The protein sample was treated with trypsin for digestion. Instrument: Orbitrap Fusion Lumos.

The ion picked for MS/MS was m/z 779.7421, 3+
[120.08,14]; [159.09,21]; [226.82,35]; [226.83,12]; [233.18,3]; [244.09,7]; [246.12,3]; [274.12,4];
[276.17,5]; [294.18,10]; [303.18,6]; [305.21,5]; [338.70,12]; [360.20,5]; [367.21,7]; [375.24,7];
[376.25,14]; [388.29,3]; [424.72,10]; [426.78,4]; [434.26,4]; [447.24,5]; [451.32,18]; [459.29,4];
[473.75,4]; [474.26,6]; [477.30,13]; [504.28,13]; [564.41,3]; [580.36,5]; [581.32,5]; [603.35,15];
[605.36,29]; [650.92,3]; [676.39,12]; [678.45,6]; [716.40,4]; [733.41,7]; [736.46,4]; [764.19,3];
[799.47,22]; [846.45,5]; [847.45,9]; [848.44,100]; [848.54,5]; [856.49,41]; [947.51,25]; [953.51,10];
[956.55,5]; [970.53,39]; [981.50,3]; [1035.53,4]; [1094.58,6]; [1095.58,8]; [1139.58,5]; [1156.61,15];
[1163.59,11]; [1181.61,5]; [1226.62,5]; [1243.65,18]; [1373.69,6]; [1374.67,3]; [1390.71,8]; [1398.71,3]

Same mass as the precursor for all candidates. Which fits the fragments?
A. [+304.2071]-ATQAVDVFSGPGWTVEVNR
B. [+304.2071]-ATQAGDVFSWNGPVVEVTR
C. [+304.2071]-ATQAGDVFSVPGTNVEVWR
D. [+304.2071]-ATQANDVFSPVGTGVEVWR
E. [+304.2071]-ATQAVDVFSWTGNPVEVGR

Choice B, [+304.2071]-ATQAGDVFSWNGPVVEVTR.

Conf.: confident
Fragment matches: b6 (848.44), y8 (856.49), y9 (970.53), b3 (605.36), b7 (947.51), y7 (799.47), imm(W) (159.09), y11 (1243.65), y10 (1156.61), y5 (603.35), imm(F) (120.08), b1 (376.25), y4 (504.28), b2 (477.30), b4 (676.39), b9-H2O (1163.59), y9-NH3 (953.51), y12 (1390.71), b8 isotope (1095.58), internal AGD (244.09), y3 (375.24), b5 (733.41), b8 (1094.58), y12-NH3 (1373.69), y2 (276.17), y11-NH3 (1226.62), b9 (1181.61), whole tag (305.21), y10-NH3 (1139.58), b5-NH3 (716.40), internal SW (274.12), b2-H2O (459.29), y18²⁺ (981.50), internal SW-CO (246.12)